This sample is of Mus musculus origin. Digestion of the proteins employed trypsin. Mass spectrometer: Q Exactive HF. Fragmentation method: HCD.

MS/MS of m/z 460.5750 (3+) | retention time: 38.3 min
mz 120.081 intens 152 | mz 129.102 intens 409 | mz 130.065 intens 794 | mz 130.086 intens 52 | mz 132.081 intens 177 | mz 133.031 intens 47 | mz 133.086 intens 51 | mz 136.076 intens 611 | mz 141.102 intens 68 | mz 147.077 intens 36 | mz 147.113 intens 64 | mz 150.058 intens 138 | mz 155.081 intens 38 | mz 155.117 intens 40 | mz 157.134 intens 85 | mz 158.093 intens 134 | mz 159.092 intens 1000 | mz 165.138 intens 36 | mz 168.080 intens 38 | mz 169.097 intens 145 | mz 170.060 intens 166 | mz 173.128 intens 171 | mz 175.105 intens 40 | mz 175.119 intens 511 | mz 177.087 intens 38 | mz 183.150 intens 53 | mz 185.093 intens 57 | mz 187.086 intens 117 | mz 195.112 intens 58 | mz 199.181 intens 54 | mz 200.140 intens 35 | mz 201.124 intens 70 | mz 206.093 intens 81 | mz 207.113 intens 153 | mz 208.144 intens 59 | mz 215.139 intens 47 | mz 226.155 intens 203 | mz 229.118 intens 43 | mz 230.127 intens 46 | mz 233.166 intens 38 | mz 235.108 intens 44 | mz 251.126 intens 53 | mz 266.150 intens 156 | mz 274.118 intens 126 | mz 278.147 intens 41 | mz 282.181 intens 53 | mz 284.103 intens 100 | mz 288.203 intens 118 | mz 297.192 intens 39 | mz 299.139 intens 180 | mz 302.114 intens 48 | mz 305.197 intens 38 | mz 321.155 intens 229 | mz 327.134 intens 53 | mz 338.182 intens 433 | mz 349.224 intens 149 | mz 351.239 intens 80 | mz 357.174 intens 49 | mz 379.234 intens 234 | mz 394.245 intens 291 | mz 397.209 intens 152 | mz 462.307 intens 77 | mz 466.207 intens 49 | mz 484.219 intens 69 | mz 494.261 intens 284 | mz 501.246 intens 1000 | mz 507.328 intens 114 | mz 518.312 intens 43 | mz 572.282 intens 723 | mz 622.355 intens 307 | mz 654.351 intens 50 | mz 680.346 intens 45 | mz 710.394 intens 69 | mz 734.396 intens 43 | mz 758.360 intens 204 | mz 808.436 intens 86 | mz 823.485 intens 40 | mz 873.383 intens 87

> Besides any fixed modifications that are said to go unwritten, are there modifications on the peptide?
No, none to report.

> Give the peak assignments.
136.076,imm Y
141.102,internal-PA-CO
158.093,y1-NH3
159.092,imm W
169.097,internal-PA
175.119,y1
195.112,internal-PP
201.124,internal-ID-CO
207.113,internal-AY-CO
208.144,b2-H2O
226.155,b2
229.118,internal-ID
235.108,internal-AY
251.126,y3 2+
266.150,internal-PPA
274.118,internal-DW-CO
282.181,internal-PAI
299.139,internal-YY-CO
302.114,internal-DW
305.197,b3-H2O
321.155,y2-NH3
327.134,internal-YY
338.182,y2
379.234,internal-PPAI
394.245,b4
397.209,internal-PAID
484.219,y3-NH3
494.261,internal-PPAID
501.246,y3
507.328,b5
572.282,y4
622.355,b6
758.360,y5
808.436,b7
873.383,y6

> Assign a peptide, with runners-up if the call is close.
KPPAIDWAYYR (0.99)